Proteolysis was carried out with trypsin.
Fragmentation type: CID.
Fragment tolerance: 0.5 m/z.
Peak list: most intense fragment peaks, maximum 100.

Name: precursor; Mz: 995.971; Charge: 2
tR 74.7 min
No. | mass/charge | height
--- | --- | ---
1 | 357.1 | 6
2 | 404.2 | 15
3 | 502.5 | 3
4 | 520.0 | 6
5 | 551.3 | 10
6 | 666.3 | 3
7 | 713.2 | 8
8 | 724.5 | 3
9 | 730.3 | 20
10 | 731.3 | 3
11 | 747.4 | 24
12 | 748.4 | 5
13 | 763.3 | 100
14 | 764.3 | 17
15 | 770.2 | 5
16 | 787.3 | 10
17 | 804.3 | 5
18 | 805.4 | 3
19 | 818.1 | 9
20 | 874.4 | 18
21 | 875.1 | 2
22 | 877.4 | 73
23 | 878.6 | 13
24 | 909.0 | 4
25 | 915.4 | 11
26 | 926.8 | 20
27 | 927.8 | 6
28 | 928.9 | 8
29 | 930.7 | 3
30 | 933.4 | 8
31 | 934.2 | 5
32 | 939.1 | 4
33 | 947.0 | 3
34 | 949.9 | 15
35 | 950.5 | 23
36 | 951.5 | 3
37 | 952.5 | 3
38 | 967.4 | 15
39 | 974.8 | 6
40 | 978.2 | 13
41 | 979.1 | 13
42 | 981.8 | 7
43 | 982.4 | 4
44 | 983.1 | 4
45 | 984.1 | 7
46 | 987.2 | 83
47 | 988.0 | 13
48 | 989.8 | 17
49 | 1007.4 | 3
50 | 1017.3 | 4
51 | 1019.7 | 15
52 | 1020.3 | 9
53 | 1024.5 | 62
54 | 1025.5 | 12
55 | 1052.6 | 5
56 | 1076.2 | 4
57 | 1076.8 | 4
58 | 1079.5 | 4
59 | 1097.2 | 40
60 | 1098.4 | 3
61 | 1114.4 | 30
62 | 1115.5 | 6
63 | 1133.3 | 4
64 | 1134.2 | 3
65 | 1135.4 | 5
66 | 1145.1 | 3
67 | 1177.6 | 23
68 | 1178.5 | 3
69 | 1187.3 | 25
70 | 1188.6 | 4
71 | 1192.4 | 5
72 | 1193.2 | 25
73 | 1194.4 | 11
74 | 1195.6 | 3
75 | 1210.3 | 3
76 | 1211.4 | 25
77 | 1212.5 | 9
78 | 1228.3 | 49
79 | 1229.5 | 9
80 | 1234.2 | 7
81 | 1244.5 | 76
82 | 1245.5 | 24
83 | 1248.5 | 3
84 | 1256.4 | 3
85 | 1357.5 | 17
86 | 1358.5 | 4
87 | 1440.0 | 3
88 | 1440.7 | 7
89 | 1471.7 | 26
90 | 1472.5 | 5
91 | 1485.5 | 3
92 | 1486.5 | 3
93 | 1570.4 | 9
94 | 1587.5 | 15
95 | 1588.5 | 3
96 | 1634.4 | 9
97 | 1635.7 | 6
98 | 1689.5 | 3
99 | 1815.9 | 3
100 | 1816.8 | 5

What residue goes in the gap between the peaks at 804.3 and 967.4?
Difference 163.1, in line with tyrosine (Y) (residue mass 163.1).

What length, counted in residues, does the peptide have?
The peptide is 16 residues long.

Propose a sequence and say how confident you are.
{"NELYNLGYFNPDFTQR": "high, 99%"}

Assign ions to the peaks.
357.1: b3
404.2: y3
551.3: y4
666.3: y5
730.3: b6-NH3
731.3: b6-NH3 iso1
747.4: b6
748.4: b6 iso1
763.3: y6
764.3: y6 iso1
787.3: b7-NH3
804.3: b7
805.4: b7 iso1
818.1: y13^2
874.4: y14^2
877.4: y7
878.6: y7 iso1
939.1: y15^2
967.4: b8
987.2: precursor-H2O^2
1007.4: y8-NH3
1024.5: y8
1025.5: y8 iso1
1114.4: b9
1115.5: b9 iso1
1187.3: y9
1228.3: b10
1244.5: y10
1245.5: y10 iso1
1357.5: y11
1358.5: y11 iso1
1440.7: b12
1471.7: y12
1472.5: y12 iso1
1816.8: b15

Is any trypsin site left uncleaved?
It has none.

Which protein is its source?
Putative aldouronate transport system substrate-binding protein (SAMN02745229_03075, A0A1M6B2Y1, Butyrivibrio fibrisolvens), residues 299 to 314.